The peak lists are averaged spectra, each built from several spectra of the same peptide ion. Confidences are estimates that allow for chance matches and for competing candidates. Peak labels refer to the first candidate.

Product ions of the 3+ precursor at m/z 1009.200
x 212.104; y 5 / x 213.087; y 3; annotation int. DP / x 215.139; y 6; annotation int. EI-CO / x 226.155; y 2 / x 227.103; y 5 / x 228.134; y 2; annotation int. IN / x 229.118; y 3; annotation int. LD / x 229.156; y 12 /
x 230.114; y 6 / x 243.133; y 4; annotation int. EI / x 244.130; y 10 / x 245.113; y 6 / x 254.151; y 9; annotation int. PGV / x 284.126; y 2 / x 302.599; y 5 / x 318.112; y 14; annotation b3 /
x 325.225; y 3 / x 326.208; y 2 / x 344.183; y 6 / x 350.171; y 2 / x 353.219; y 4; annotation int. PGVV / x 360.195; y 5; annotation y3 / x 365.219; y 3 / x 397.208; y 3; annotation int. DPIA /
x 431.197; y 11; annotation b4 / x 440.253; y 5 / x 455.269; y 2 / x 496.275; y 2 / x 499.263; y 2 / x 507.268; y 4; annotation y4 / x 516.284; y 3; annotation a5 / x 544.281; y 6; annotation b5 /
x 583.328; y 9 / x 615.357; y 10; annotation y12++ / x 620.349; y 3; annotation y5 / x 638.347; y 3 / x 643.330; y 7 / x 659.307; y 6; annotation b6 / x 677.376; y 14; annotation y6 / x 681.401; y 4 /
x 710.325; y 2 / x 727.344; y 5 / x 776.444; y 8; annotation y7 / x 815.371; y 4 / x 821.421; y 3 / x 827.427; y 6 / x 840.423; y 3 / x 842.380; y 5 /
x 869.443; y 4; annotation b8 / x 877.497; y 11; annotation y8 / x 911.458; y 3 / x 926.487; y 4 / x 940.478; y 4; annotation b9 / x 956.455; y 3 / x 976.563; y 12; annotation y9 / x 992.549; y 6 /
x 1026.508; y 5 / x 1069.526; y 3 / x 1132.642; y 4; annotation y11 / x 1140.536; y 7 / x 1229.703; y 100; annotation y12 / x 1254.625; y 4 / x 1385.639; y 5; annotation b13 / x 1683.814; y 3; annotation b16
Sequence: GMEILDPIAMENAINAIPGVVTVGLFANR (confidence 0.99)
Modified residues: none | Formula: C134H221N35O40S2 | Intensity explained: 61% | Backbone bonds with an ion: 17 of 28 | Organism: Escherichia coli | Order not fixed by the main ion series: G1-E3, P7-I8, M10-A13, I14-A16, G19-V20, A27-R29

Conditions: The sample originates from Escherichia coli. Frag. method: HCD.